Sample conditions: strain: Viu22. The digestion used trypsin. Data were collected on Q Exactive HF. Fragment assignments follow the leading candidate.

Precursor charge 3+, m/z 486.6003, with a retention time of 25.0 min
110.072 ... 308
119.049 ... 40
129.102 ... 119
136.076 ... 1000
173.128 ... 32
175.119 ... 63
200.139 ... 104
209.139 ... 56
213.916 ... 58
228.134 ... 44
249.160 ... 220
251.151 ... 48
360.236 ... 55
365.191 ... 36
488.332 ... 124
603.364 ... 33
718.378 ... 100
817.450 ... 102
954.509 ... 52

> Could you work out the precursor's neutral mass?
Mass (neutral) 1456.779 Da, computed as (m/z − 1.00728) × 3.

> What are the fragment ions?
  175.119 y1 +R
  360.236 y3 +GK
  488.332 y4 +K
  603.364 y5 +D
  718.378 y6 +D
  817.450 y7 +V
  954.509 y8 +H
  249.160 a2
  200.139 internal IN-CO
  228.134 internal IN
  251.151 internal IH
  365.191 internal NIH
  110.072 Imm-H
  136.076 Imm-Y

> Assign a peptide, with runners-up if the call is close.
YINIHVDDKGKR [0.99]